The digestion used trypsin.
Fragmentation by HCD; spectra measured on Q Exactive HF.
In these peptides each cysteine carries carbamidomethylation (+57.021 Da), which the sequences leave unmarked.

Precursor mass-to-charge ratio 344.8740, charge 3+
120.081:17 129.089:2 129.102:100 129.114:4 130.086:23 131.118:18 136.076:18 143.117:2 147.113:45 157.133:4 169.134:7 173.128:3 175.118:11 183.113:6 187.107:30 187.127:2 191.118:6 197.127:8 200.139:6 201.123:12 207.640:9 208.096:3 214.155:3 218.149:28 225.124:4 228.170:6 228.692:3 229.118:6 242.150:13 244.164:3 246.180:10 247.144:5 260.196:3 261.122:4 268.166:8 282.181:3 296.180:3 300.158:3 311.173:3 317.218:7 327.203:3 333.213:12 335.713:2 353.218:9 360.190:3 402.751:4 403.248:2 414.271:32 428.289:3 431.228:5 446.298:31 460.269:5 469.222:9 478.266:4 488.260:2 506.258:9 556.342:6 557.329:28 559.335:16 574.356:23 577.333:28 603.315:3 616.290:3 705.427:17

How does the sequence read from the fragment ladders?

Converting the precursor at m/z 344.8740 (3+) to neutral mass gives 1031.600 Da.

y series, C-terminal end first, starting from the mass of water plus a proton (19.018):
y1 147.113: +128.095 = K
y2 218.149: +71.036 = A
y3 317.218: +99.069 = V
y4 414.271: +97.053 = P
y5 577.333: +163.062 = Y
y6 705.427: +128.094 = K
From the last y ion to the intact peptide (MH+): 327.18 = an open gap

That gives [327.18 Da]KYPVAK; these steps do not settle the rest.

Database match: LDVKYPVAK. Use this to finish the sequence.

327.18 = LDV (calculated 327.179)
The peptide's calculated mass is 1031.602 Da.

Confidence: confident
Matched peaks: 129.102 (y1-H2O) | 130.086 (y1-NH3) | 136.076 (imm(Y)) | 147.113 (y1) | 200.139 (y2-H2O) | 201.123 (a2) | 207.640 (y4++) | 218.149 (y2) | 229.118 (b2) | 268.166 (internal PVA) | 317.218 (y3) | 353.218 (y6++) | 360.190 (internal YPV) | 402.751 (y7++) | 414.271 (y4) | 431.228 (internal YPVA) | 460.269 (y8++) | 506.258 (internal DVKY) | 577.333 (y5) | 705.427 (y6)